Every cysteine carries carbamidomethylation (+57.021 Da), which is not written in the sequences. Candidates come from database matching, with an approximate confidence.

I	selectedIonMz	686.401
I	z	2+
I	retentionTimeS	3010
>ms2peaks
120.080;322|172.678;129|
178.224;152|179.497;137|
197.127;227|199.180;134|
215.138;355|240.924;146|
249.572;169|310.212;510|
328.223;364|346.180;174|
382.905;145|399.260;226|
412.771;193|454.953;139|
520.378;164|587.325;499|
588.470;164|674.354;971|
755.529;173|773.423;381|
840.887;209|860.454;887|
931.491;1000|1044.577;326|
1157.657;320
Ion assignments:
y10	931.491
y7	674.354
y9	860.454
b3-H2O	310.212
y6	587.325
y8	773.423
b3	328.223
b2	215.138
y11	1044.577
y12	1157.657
b2-H2O	197.127
internal-TLLA	399.260
y3	346.180
Proposed peptide: ITLLASVSGIAGNR - confident
Modified residues: none; Chemical formula: C59H106N18O19; Calculated monoisotopic mass: 1370.7882 Da; Bonds covered: 8 of 13; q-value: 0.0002; Precursor neutral mass: 1370.787 Da; Residues the ladder does not order: I1-T2, G9-A11, G12-R14

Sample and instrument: Digestion enzyme: trypsin. Precursors were fragmented using HCD; instrument: Orbitrap Fusion Lumos.